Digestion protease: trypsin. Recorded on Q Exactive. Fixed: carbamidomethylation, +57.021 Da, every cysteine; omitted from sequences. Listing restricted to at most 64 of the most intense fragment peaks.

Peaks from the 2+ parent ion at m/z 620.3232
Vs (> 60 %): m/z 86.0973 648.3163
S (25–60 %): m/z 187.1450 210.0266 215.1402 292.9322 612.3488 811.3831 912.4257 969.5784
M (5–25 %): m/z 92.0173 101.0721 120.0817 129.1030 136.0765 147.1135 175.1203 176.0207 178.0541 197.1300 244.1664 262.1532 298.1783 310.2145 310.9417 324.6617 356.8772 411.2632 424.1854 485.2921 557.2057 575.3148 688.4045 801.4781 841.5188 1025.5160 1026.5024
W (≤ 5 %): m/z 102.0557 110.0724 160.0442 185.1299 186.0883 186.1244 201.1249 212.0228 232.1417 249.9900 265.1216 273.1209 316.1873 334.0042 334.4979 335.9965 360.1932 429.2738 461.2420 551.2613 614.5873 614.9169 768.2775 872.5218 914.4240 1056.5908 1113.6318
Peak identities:
- 86.0973: imm. L/I
- 136.0765: imm. Y
- 175.1203: y1
- 187.1450: a2
- 197.1300: b2-H2O
- 215.1402: b2
- 232.1417: y2
- 265.1216: int(TY)
- 298.1783: int(TLT-H2O)
- 310.2145: b3-H2O
- 316.1873: int(TLT)
- 324.6617: y6^2
- 411.2632: b4-H2O
- 429.2738: b4
- 551.2613: y5
- 648.3163: y6
- 811.3831: y7
- 912.4257: y8
- 1025.5160: y9
Candidate peptides:
1. LTLTYPMSTGR: confident, 99%
Modifications: none | Chemical formula: C54H90N14O17S | Precursor error: -0.9 ppm | Intensity explained: 49% | Backbone bonds with an ion: 7 of 10 | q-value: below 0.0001